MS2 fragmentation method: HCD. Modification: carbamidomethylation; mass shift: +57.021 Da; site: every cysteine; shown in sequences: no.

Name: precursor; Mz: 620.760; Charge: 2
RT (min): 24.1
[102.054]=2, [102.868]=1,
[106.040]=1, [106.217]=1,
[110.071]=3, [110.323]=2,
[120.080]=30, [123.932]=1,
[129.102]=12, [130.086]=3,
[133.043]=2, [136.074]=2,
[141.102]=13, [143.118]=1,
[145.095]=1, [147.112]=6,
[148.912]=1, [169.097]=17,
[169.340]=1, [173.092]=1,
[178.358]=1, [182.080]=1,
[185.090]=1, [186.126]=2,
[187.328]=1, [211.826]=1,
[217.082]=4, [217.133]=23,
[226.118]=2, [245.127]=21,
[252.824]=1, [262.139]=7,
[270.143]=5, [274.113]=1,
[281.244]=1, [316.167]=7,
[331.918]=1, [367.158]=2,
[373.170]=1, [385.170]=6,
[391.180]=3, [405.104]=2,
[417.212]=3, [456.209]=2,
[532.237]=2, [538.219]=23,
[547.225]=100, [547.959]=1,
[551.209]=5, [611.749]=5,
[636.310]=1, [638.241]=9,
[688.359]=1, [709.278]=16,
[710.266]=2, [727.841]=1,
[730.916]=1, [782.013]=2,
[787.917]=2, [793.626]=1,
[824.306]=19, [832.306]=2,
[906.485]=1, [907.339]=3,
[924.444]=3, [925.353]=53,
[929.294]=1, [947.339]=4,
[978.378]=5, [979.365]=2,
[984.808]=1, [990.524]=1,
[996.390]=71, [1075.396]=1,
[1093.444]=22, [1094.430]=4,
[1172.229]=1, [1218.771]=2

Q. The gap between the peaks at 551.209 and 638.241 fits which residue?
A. Delta = 87.032; match: serine (S) (residue mass 87.032).

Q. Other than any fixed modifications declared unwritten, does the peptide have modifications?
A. Negative.

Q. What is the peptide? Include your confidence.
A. FPATDASCEDK
Estimated probability: 0.99

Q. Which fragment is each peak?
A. 547.225 = y10++ | 996.390 = y9 | 925.353 = y8 | 120.080 = imm(F) | 538.219 = y10-H2O++ | 217.133 = a2 | 1093.444 = y10 | 245.127 = b2 | 824.306 = y7 | 169.097 = internal PA | 709.278 = y6 | 141.102 = internal PA-CO | 129.102 = y1-H2O | 638.241 = y5 | 262.139 = y2 | 316.167 = b3 | 147.112 = y1 | 385.170 = internal PATD | 551.209 = y4 | 270.143 = internal PAT | 978.378 = y9-H2O | 611.749 = prec-H2O++ | 217.082 = internal TD | 907.339 = y8-H2O | 391.180 = y3 | 417.212 = b4 | 130.086 = y1-NH3 | 133.043 = imm(C(cam)) | 532.237 = b5 | 456.209 = internal PATDA | 102.054 = imm(E) | 405.104 = internal CED | 373.170 = y3-H2O | 145.095 = internal AT-CO | 173.092 = internal AT

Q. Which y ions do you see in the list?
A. y1, y2, y3, y4, y5, y6, y7, y8, y9 and y10.

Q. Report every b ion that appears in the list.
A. b2, b3, b4 and b5.